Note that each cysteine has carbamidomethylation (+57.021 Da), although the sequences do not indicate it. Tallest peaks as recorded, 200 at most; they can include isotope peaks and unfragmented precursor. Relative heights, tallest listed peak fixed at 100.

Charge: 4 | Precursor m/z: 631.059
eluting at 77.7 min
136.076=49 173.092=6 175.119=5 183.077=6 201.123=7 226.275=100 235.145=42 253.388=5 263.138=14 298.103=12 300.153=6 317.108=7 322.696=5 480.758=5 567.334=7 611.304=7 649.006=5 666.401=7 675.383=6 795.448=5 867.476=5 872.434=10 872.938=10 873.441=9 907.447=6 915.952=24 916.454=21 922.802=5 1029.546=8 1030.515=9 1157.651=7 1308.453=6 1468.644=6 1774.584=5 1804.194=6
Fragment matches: 175.119 y1 +R | 567.334 y5 | 666.401 y6 +V | 795.448 y7 +E | 1029.546 y9 +YA | 1157.651 y10 +K | 872.434 y16^2+ | 915.952 y17^2+ +S | 263.138 b2 +YV | 907.447 y17-NH3^2+ | 235.145 a2 | 201.123 int(LS) | 300.153 int(VEA) | 317.108 int(SGGD) | 136.076 Y immonium | 872.938 y16^2+ 13C | 873.441 y16^2+ 13C2 | 916.454 y17^2+ 13C
Peptide call: YVEADLSGGDLEDKYAEVHAAIR
Conf.: 0.90
Monoisotopic mass: 2520.2132 Da; Matched intensity: 55%; Bond coverage: 9 of 22; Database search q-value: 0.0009

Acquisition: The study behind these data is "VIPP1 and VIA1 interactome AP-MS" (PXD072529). The study's record names Synechocystis sp. PCC 6803 and Chlamydomonas reinhardtii. Protease for the digest: trypsin. Fragmented by HCD.